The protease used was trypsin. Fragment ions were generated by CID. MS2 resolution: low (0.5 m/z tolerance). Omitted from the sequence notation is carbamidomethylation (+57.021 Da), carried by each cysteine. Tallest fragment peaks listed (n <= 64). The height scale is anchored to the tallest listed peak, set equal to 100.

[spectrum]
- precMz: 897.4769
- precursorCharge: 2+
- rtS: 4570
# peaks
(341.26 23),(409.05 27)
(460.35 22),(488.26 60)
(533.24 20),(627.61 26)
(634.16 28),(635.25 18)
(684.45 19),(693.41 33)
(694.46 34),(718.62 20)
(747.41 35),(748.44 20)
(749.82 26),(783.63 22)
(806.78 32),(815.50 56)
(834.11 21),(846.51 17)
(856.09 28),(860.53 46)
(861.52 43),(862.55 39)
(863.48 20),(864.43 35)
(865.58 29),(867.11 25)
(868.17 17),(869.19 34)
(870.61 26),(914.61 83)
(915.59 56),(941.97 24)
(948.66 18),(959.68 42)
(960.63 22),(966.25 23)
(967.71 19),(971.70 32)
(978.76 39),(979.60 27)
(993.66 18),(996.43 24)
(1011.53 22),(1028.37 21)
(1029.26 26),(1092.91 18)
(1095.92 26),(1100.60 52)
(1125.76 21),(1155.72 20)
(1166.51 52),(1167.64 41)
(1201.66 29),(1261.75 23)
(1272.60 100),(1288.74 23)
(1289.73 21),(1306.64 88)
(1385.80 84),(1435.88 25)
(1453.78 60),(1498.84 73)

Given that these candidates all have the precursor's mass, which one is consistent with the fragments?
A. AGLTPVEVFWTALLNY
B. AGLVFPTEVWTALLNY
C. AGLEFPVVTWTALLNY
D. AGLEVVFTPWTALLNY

Answer: B
The b and y ion matches total 8 for A, 14 for B, 8 for C and 8 for D.

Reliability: 99%
Peak identities: b4 = 341.26, a5 = 460.35, b5 = 488.26, y6 = 694.46, b8 = 815.50, b9 = 914.61, b9 13C = 915.59, y8 = 979.60, b10 = 1100.60, b11 = 1201.66, b12 = 1272.60, y11-H2O = 1288.74, y11-H2O 13C = 1289.73, y11 = 1306.64, b13 = 1385.80, y12 = 1453.78, b14 = 1498.84